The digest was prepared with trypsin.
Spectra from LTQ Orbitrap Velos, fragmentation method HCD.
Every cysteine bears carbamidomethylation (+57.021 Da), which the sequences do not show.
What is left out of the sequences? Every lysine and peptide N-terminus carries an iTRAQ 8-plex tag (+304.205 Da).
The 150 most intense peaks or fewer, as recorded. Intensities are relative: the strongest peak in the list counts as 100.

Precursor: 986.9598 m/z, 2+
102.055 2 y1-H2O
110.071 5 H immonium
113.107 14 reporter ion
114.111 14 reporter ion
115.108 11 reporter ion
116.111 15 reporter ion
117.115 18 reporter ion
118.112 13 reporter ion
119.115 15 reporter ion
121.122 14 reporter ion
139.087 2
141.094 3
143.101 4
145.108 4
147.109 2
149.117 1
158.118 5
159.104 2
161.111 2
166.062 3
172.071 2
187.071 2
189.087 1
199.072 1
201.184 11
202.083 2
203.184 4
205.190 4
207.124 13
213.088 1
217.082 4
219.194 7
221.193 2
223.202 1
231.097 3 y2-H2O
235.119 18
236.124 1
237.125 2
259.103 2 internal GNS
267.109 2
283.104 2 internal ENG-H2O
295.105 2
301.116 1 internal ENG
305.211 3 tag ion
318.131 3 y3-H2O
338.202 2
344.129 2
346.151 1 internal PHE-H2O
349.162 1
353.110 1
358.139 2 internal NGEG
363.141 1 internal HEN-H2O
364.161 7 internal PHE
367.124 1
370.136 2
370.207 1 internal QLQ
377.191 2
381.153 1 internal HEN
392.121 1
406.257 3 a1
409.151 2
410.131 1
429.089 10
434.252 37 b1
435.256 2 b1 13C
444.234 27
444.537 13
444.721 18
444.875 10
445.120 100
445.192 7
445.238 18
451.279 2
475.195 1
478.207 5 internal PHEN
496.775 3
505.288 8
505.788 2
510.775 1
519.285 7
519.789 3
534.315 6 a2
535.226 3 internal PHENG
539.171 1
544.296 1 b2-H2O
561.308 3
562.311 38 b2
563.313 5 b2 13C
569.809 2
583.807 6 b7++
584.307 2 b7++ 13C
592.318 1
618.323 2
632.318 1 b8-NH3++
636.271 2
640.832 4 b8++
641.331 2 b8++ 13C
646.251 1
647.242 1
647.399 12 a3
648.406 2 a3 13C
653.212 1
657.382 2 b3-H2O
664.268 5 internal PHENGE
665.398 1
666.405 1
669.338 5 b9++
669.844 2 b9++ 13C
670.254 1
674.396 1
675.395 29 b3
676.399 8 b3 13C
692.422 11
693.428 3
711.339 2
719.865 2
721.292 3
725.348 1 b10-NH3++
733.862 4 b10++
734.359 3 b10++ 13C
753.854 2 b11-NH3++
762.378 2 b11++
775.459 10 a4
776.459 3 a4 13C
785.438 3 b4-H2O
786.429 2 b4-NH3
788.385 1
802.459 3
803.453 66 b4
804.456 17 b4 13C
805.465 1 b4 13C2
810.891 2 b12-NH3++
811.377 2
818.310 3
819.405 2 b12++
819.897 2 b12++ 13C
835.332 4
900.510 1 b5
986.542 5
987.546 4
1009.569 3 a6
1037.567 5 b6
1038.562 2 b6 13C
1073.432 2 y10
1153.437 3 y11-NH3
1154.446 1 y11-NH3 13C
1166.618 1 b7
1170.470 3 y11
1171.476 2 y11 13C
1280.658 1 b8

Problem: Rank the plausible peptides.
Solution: EQLQPHENGEGNSET
Certainty: 0.99

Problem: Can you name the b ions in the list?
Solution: b1, b2, b3, b4, b5, b6, b7, b8, b9, b10, b11 and b12.

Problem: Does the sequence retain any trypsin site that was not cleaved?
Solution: It has none.

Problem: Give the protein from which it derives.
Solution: Integrin subunit alpha V (Itgav, F1LZX9, Rattus norvegicus), residues 1029 to 1043.

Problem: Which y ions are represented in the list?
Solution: y10 and y11.